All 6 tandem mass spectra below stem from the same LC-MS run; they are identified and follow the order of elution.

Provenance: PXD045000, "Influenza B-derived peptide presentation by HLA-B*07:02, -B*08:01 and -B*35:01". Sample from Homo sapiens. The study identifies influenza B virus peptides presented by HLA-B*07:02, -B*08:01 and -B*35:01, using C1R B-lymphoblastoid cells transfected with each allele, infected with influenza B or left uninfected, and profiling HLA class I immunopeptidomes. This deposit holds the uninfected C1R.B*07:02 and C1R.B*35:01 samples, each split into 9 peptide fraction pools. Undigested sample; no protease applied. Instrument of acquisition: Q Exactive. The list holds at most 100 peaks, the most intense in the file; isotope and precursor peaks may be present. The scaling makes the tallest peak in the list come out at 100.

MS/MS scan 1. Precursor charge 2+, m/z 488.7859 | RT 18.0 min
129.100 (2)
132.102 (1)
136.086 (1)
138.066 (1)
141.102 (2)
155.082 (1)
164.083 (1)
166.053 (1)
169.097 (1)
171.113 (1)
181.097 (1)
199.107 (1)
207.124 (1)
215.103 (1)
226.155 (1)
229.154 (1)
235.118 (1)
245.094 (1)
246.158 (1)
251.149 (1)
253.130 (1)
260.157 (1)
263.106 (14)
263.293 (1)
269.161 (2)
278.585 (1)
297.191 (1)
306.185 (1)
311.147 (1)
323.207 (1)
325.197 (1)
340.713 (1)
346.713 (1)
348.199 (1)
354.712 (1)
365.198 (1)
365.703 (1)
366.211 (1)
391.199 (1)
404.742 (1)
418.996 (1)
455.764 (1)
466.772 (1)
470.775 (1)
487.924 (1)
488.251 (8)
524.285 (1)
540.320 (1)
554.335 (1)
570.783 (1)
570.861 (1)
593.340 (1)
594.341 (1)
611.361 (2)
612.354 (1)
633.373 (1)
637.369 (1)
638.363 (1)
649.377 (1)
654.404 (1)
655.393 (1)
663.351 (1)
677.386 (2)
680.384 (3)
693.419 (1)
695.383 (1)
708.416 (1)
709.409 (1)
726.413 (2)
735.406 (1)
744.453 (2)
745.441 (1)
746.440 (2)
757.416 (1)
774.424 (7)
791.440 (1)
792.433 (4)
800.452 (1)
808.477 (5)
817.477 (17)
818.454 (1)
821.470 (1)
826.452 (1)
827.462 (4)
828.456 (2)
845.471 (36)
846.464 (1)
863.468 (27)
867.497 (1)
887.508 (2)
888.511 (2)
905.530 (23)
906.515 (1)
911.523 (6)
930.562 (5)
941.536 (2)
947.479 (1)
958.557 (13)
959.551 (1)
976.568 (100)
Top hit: APKRTGPHL
Posterior probability: 0.99
Chemical formula: C43H73N15O11
Measured neutral mass: 975.557 Da
Fragment annotation:
- 132.102: y1+
- 141.102: a2+
- 169.097: b2+
- 251.149: y2-H2O+
- 269.161: y2+
- 297.191: b3+
- 306.185: b6++
- 354.712: b7++
- 366.211: y3+
- 404.742: y7++
- 524.285: y5+
- 554.335: b5+
- 611.361: b6+
- 663.351: y6-NH3+
- 680.384: y6+
- 708.416: b7+
- 808.477: y7+
- 817.477: a8+
- 827.462: b8-H2O+
- 845.471: b8+
- 905.530: y8+
- 976.568: prec+

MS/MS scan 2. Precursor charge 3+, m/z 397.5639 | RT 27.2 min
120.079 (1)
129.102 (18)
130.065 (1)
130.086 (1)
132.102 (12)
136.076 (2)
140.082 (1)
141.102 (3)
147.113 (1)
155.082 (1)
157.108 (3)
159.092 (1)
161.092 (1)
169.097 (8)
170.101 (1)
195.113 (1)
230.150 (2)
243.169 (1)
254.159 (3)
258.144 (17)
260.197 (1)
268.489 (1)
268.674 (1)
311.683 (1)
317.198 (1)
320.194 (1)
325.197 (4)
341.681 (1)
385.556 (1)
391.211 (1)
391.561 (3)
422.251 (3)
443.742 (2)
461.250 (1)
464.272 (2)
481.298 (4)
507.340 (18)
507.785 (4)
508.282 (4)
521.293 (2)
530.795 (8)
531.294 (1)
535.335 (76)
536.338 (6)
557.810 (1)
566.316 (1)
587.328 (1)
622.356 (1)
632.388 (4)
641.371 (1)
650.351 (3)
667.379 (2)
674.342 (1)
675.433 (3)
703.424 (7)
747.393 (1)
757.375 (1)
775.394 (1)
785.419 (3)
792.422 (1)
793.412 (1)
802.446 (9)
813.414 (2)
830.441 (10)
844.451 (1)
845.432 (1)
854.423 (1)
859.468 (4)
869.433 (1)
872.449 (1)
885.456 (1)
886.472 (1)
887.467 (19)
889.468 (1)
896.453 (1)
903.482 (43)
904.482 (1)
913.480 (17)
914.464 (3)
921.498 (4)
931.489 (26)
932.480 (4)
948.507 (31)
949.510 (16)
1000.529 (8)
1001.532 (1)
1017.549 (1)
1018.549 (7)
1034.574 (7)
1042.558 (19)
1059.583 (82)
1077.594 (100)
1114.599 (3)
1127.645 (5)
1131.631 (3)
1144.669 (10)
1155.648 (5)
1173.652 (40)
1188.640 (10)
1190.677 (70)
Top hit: RPARWYTKL
Posterior probability: 0.99
Chemical formula: C56H87N17O12
Measured neutral mass: 1189.670 Da
Fragment annotation:
- 132.102: y1+
- 136.076: Imm-Y
- 159.092: Imm-W
- 243.169: y2-NH3+
- 254.159: b2+
- 260.197: y2+
- 325.197: b3+
- 391.561: prec-H2O+++
- 464.272: b4-NH3+
- 481.298: b4+
- 521.293: b8-H2O++
- 650.351: b5-NH3+
- 667.379: b5+
- 674.342: internal-PARWY
- 802.446: a6+
- 813.414: b6-NH3+
- 830.441: b6+
- 913.480: b7-H2O+
- 914.464: b7-NH3+
- 931.489: b7+
- 1017.549: y8-NH3+
- 1034.574: y8+
- 1042.558: b8-NH3+
- 1059.583: b8+
- 1190.677: prec+

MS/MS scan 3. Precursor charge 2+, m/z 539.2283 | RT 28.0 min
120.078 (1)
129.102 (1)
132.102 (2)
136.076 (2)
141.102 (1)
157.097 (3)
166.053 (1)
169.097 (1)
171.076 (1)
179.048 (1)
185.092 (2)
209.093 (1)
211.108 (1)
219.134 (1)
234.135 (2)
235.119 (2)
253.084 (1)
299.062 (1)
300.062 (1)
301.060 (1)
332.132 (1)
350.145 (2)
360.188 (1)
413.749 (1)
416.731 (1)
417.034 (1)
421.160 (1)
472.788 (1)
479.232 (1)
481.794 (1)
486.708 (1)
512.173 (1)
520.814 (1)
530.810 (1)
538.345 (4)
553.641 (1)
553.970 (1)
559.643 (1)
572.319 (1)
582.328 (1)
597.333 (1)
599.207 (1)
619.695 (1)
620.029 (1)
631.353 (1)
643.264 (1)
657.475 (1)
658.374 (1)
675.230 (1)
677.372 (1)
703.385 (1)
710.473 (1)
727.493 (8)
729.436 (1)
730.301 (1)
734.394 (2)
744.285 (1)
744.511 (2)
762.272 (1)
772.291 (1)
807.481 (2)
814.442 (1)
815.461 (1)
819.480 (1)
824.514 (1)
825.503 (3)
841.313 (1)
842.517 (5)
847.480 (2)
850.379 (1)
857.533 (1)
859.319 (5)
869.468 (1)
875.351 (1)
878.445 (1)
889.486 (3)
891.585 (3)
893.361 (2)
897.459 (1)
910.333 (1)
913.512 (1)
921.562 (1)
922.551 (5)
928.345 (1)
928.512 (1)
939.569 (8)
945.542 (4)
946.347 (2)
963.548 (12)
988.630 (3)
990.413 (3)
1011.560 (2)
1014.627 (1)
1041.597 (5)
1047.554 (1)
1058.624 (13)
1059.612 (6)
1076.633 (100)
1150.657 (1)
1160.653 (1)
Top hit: SPYSHDGDSL
Posterior probability: 0.90
Chemical formula: C45H64N12O19
Measured neutral mass: 1076.442 Da
Fragment annotation:
- 132.102: y1+
- 136.076: Imm-Y
- 157.097: a2+
- 185.092: b2+
- 219.134: y2+
- 421.160: b8-H2O++
- 486.708: y9-H2O++
- 643.264: y6+
- 730.301: y7+
- 841.313: b8-H2O+
- 859.319: b8+
- 875.351: y8-H2O+
- 893.361: y8+
- 928.345: b9-H2O+
- 946.347: b9+
- 990.413: y9+
Probable co-eluting peptide: HPDGRRLLL [z=2] - b2+ 235.119, b3+ 350.145, y6+ 727.493, y7+ 842.517, y8+ 939.569, b8+ 945.542

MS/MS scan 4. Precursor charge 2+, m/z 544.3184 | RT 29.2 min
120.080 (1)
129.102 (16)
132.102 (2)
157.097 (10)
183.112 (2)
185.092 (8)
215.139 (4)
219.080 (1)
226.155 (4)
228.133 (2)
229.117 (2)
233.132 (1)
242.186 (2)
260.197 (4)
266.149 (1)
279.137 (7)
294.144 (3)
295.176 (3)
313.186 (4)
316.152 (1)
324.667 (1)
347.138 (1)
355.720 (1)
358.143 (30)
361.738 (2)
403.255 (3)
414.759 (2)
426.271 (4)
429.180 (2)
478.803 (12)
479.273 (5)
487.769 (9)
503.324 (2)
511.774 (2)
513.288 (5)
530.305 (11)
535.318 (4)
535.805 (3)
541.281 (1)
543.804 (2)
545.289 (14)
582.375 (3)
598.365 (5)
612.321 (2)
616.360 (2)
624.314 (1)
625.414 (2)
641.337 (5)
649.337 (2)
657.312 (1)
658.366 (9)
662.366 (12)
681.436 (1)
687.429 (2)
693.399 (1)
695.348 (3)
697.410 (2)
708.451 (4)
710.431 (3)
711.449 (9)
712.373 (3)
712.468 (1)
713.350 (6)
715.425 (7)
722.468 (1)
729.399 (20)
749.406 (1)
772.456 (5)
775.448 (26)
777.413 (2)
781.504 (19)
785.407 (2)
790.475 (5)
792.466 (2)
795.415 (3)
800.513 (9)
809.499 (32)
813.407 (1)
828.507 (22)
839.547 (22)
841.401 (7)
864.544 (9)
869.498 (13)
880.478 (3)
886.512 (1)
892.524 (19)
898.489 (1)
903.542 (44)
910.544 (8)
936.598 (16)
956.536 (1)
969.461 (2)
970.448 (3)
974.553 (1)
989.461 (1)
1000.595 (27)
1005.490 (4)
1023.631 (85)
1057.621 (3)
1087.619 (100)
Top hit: SPKLRQVM(+15.99)L
Posterior probability: 0.99
Chemical formula: C47H86N14O13S
Measured neutral mass: 1086.622 Da
Fragment annotation:
- 132.102: y1+
- 157.097: a2+
- 185.092: b2+
- 215.139: y2-CH4SO+
- 279.137: y2+
- 295.176: b3-H2O+
- 313.186: b3+
- 355.720: b6++
- 426.271: b4+
- 535.318: prec-H2O++
- 535.805: prec-NH3++
- 582.375: b5+
- 598.365: y5-CH4SO+
- 662.366: y5+
- 693.399: b6-NH3+
- 710.431: b6+
- 711.449: y6-CH4SO+
- 722.468: internal-PKLRQV
- 775.448: y6+
- 781.504: a7+
- 792.466: b7-NH3+
- 809.499: b7+
- 839.547: y7-CH4SO+
- 886.512: y7-NH3+
- 903.542: y7+
- 936.598: y8-CH4SO+
- 956.536: b8+
- 1000.595: y8+

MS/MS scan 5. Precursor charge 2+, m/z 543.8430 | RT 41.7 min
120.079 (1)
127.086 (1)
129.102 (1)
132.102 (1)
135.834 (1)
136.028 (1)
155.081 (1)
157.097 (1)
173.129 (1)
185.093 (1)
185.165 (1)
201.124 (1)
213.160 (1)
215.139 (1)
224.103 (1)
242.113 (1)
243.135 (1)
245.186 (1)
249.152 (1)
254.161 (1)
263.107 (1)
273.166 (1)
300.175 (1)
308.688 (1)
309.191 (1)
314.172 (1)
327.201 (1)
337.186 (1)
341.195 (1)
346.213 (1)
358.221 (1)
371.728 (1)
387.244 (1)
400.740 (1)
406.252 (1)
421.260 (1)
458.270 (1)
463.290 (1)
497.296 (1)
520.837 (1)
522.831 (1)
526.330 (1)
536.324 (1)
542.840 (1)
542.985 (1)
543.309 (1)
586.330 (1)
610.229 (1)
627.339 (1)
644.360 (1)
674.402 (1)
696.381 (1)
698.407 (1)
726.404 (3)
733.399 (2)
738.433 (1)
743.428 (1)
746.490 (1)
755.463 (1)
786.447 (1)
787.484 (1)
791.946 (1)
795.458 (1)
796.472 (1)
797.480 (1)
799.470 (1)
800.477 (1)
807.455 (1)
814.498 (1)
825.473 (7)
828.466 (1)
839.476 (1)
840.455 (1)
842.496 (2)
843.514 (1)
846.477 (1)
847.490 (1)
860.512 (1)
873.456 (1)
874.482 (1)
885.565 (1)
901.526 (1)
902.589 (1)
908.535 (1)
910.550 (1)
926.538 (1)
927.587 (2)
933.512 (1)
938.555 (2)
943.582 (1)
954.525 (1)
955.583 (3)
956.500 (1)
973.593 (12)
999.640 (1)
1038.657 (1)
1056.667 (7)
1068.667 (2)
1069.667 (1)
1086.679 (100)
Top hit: SPRRFVVLL
Posterior probability: 0.90
Chemical formula: C51H87N15O11
Measured neutral mass: 1085.671 Da
Fragment annotation:
- 120.079: Imm-F
- 132.102: y1+
- 157.097: a2+
- 185.093: b2+
- 245.186: y2+
- 249.152: b4++
- 314.172: b5-NH3++
- 341.195: b3+
- 497.296: b4+
- 627.339: b5-NH3+
- 644.360: b5+
- 726.404: b6-NH3+
- 743.428: b6+
- 746.490: y6+
- 825.473: b7-NH3+
- 842.496: b7+
- 885.565: y7-NH3+
- 902.589: y7+
- 927.587: a8+
- 938.555: b8-NH3+
- 955.583: b8+
- 999.640: y8+
- 1086.679: prec+

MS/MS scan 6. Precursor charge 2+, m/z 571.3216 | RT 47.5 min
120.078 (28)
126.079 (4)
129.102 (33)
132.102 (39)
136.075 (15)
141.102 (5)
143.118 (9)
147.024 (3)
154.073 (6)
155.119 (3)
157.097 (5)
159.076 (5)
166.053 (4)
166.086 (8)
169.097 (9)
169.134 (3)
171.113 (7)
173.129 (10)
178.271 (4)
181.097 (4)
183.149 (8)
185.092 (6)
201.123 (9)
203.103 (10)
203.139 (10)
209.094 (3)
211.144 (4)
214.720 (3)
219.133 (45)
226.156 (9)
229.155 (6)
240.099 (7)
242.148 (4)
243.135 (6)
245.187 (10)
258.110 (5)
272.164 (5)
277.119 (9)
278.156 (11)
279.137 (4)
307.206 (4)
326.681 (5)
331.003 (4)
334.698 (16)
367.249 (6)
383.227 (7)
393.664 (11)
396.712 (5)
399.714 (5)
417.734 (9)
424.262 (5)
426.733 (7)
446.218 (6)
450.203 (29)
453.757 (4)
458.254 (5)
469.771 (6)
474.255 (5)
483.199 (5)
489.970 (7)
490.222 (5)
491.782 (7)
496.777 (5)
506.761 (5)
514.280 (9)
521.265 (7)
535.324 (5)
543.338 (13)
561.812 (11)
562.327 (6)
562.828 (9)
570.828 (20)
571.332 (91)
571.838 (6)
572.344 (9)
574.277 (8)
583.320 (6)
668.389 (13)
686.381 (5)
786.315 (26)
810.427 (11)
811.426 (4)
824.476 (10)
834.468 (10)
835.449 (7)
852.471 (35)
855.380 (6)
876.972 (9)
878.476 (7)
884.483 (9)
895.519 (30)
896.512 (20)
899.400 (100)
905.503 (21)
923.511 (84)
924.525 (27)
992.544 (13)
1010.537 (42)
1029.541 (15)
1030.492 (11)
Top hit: LPRGFPPSASL
Posterior probability: 0.99
Chemical formula: C53H84N14O14
Measured neutral mass: 1140.629 Da
Fragment annotation:
- 120.078: Imm-F
- 132.102: y1+
- 183.149: a2+
- 201.123: y2-H2O+
- 211.144: b2+
- 219.133: y2+
- 272.164: y3-H2O+
- 334.698: b6++
- 367.249: b3+
- 383.227: b7++
- 417.734: b8-H2O++
- 424.262: b4+
- 426.733: b8++
- 458.254: internal-PRGF
- 474.255: y5+
- 496.777: b10-H2O++
- 668.389: b6+
- 824.476: a8+
- 834.468: b8-H2O+
- 835.449: b8-NH3+
- 852.471: b8+
- 895.519: a9+
- 905.503: b9-H2O+
- 923.511: b9+
- 992.544: b10-H2O+
- 1010.537: b10+